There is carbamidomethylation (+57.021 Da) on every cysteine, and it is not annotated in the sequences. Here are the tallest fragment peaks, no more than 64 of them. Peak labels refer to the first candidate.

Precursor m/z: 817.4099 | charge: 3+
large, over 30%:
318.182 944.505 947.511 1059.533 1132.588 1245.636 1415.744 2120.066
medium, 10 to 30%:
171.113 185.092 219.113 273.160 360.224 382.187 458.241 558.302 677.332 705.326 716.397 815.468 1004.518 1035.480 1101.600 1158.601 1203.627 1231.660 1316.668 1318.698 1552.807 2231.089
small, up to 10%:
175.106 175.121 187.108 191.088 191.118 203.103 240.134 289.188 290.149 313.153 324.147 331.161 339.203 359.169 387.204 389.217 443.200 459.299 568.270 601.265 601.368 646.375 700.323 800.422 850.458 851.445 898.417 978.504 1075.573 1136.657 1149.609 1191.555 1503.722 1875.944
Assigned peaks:
y8 947.511
y19 2120.066
y14 1415.744
y11 1132.588
b2-H2O 185.092
y15 1552.807
int(PFHWH) 705.326
b8 1035.480
y12 1231.660
y13 1318.698
y20-NH3 2231.089
int(PFH) 382.187
y1 175.121
b3-H2O 313.153
y7 850.458
y5 646.375
y10 1075.573
b2 203.103
int(SV) 187.108
b14 1503.722
y17 1875.944
a2 175.106
int(HW) 324.147
b7 898.417
int(PFHW) 568.270
b3 331.161
Candidate sequences:
1) TTQPFHWHPSVGGAPGFWVVSR | very strong, 99%
Modifications: none; Calculated mass: 2449.2080 Da; Precursor error: -0.0 ppm; Cleavages seen: 13 of 21; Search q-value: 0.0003; Organism: Streptomyces rimosus; Order taken from the database: P4-F5, H6-W7, G13-A14, G16-F17, W18-S21

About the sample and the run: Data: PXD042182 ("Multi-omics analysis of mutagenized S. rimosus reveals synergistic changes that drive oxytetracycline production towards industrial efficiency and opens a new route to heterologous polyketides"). Source species: Streptomyces rimosus subsp. rimosus. Conditions of this sample: material: cells. Digestion of the proteins employed trypsin. Acquisition was done on Q Exactive HF. Fragment m/z values are singly charged equivalents where a charge could be assigned, and as recorded otherwise.